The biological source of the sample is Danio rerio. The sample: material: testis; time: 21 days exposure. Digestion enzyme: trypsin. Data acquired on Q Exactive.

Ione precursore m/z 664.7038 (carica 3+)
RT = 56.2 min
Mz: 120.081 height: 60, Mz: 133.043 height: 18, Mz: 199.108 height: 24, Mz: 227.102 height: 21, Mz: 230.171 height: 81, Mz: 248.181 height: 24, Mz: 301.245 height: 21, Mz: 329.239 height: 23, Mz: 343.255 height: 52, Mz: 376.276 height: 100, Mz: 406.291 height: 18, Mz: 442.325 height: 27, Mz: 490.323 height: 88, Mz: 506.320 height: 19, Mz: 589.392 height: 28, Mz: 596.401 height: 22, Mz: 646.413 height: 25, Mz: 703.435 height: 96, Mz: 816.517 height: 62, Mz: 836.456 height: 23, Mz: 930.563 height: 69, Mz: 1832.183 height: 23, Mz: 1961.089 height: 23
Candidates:
- [TMT6plex]-IFVGGLNPETTEEK[TMT6plex], 0.99
Mass error: -4.3 ppm
Bonds covered: 9 of 13
Protein match: Heterogeneous nuclear ribonucleoprotein A/B (hnrnpabb, Q6NYA1)
Precursor neutral mass: 1991.090 Da
Stretches of unproven order: P8-E9, T10-E13
Fragment ions: 376.28 (y1 +K[TMT6plex]) | 836.46 (y5) | 343.26 (b1 +[TMT6plex]-I) | 490.32 (b2 +F) | 589.39 (b3 +V) | 646.41 (b4 +G) | 703.44 (b5 +G) | 816.52 (b6 +L) | 930.56 (b7 +N) | 199.11 (int. PE-CO) | 227.10 (int. PE) | 120.08 (imm(F)) | 230.17 (whole tag)